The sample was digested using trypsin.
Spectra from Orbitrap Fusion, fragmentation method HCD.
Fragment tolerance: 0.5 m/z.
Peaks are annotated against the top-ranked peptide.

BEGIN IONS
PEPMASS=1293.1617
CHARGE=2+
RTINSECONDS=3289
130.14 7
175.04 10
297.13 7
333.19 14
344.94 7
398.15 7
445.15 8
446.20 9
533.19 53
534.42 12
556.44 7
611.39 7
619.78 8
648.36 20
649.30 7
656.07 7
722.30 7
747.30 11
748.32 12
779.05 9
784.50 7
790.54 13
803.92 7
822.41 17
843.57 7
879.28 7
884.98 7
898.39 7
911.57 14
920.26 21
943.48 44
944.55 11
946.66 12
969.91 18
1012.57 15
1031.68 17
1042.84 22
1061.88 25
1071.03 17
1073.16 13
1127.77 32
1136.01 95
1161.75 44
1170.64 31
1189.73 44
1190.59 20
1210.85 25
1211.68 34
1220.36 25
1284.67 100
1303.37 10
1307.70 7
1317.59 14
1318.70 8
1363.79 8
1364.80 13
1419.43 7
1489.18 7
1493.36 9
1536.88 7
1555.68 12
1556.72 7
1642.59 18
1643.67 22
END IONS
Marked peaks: {"y21++": 1136.01, "y5": 533.19, "b22-H2O++": 1161.75, "y9": 943.48, "b22++ or b11-H2O": 1170.64, "b23++": 1220.36, "y15": 1643.67, "y6": 648.36, "b15": 1642.59, "y15++": 822.41, "y10-H2O": 1012.57, "y3": 333.19, "b12": 1317.59, "b14": 1555.68, "y9 isotope": 944.55, "y7": 747.30, "y4": 446.20, "b12 isotope": 1318.70, "b3-H2O": 297.13, "y1-NH3": 130.14, "y6 isotope": 649.30, "b14 isotope": 1556.72}
Peptide call: ISNGEGVERVFQ(deam)THSPVVDSISVK, speculative, 25%; ISN(deam)GEGVERVFQTHSPVVDSISVK, speculative, 20%